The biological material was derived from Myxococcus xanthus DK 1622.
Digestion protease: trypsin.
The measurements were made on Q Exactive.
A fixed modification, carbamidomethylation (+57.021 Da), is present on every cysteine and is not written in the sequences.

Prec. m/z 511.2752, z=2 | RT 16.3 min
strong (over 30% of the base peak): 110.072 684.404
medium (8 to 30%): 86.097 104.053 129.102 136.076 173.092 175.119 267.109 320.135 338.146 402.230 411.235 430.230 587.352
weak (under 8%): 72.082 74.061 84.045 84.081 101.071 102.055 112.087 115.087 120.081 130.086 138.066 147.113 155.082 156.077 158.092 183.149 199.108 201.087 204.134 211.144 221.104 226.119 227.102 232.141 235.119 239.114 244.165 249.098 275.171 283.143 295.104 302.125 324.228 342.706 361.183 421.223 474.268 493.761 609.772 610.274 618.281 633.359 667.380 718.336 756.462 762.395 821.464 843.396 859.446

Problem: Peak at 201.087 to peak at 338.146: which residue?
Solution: Gap of 137.059 observed, consistent with residue mass 137.059 for histidine (H).

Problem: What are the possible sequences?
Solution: AEHPLIGER (0.99)

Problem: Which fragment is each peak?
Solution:
imm E-18	84.045
imm L/I	86.097
imm E	102.055
imm H	110.072
imm R-17	112.087
y1-17	158.092
a2	173.092
y1	175.119
int PL-28	183.149
b2	201.087
int PL	211.144
int HP	235.119
int EH-28	239.114
int EH-18	249.098
int EH	267.109
b3-18	320.135
int PLI	324.228
b3	338.146
y6^2+	342.706
y3	361.183
y7-18^2+	402.230
y7^2+	411.235
y4	474.268
y5	587.352
y6-17	667.380
y6	684.404
y7	821.464